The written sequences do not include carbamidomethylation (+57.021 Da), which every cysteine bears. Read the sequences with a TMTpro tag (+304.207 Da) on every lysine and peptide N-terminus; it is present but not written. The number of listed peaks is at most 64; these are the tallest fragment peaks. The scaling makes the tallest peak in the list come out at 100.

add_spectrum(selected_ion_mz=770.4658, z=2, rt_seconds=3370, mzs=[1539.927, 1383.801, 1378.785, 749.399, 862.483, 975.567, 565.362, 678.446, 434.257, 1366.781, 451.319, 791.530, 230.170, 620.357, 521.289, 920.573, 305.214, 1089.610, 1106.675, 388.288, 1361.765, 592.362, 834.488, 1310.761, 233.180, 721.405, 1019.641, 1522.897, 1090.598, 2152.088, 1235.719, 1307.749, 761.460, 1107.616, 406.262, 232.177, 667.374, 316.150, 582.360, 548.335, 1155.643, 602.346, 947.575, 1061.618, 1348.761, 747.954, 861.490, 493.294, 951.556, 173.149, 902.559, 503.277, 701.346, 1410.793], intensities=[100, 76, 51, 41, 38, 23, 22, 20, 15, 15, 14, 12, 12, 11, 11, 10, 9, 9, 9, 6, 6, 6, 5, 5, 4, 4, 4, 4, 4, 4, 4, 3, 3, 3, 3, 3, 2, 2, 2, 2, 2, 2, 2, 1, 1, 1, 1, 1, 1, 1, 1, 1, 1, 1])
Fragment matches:
m/z 451.319: y1 +K
m/z 565.362: y2 +N
m/z 678.446: y3 +I
m/z 791.530: y4 +I
m/z 920.573: y5 +E
m/z 1019.641: y6 +V
m/z 1106.675: y7 +S
m/z 434.257: b1 +E
m/z 521.289: b2 +S
m/z 620.357: b3 +V
m/z 749.399: b4 +E
m/z 862.483: b5 +I
m/z 975.567: b6 +I
m/z 1089.610: b7 +N
m/z 548.335: y2-NH3
m/z 902.559: y5-H2O
m/z 503.277: b2-H2O
m/z 602.346: b3-H2O
m/z 406.262: a1
m/z 493.294: a2
m/z 592.362: a3
m/z 721.405: a4
m/z 834.488: a5
m/z 947.575: a6
m/z 1061.618: a7
m/z 761.460: prec-H2O²⁺
m/z 1539.927: prec
m/z 316.150: internal-SVE
m/z 305.214: intact tag
Likeliest peptide: ESVEIINK
Confidence: firm, 99%
Also possible: nothing close
Mods: only the fixed ones; Formula: C56[13C]14H120N12[15N]4O21; Calculated mass: 1538.9165 Da; Mass error: +0.4 ppm; Explained intensity: 64%; Cleavages seen: 7 of 7; Protein: Ornithine aminotransferase, mitochondrial (Oat, P04182); Position in protein: 427-434; Taxon: Rattus norvegicus; Observed mass: 1538.917 Da

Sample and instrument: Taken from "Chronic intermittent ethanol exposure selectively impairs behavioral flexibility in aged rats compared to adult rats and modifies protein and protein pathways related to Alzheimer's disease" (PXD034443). Source organism: Rattus norvegicus. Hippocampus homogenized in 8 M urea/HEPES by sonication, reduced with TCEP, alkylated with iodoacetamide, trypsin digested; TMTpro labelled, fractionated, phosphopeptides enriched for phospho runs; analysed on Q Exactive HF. Conditions of this sample: material: hippocampus; time: young adult (8 weeks old at start); tmt mix: ethanol gavage and water gavage rats; fraction: 22. Peptides were produced with trypsin as the protease. Tandem mass spectra were obtained on Q Exactive HF.